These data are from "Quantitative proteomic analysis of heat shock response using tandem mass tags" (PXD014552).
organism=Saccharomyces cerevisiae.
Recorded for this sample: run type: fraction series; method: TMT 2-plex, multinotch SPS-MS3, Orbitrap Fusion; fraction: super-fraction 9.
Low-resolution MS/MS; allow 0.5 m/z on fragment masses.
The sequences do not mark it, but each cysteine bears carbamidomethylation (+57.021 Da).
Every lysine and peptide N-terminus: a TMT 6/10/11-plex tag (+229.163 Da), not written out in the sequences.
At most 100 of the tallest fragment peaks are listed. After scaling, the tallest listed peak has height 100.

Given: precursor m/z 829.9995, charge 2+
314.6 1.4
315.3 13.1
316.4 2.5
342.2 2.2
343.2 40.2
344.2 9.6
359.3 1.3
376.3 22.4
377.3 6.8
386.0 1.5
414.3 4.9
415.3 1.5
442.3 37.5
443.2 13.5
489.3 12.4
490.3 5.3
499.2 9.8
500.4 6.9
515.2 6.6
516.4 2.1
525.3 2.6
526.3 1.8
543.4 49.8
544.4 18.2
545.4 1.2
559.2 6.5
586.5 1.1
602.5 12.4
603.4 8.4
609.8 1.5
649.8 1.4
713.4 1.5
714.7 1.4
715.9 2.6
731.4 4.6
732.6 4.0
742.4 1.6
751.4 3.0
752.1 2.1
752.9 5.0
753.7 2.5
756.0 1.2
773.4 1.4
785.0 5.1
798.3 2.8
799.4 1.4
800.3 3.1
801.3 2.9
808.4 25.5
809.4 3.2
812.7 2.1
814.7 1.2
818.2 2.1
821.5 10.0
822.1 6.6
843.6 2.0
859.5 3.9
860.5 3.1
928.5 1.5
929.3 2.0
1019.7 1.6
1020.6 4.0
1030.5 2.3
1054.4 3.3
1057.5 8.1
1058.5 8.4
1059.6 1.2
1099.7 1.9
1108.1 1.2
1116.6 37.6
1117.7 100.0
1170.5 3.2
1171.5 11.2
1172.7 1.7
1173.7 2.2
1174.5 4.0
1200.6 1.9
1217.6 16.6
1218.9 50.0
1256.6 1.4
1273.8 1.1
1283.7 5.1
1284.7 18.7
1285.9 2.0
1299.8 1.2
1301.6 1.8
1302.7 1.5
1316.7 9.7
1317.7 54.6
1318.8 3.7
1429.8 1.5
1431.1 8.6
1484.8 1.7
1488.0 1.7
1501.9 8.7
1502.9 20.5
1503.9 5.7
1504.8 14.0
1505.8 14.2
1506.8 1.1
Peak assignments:
| m/z | ion |
|---|---|
| 376.3 | y1 +K |
| 489.3 | y2 +L |
| 602.5 | y3 +L |
| 731.4 | y4 +E |
| 859.5 | y5 +Q |
| 1116.6 | y7 +PC |
| 1217.6 | y8 +T |
| 1316.7 | y9 +V |
| 343.2 | b1 +I |
| 442.3 | b2 +V |
| 543.4 | b3 +T |
| 800.3 | b5 +PC |
| 928.5 | b6 +Q |
| 1057.5 | b7 +E |
| 1170.5 | b8 +L |
| 1283.7 | b9 +L |
| 525.3 | b3-H2O |
| 315.3 | a1 |
| 414.3 | a2 |
| 377.3 | y1 isotope |
| 443.2 | b2 isotope |
| 490.3 | y2 isotope |
| 544.4 | b3 isotope |
Candidate peptides:
- IVTPCQELLK [high, 99%]
Formula: C69[13C]8H133N15[15N]2O20S | Calculated monoisotopic mass: 1657.9843 Da | Intensity explained: 39% | Taxon: Saccharomyces cerevisiae | Order taken from the database: P4-C5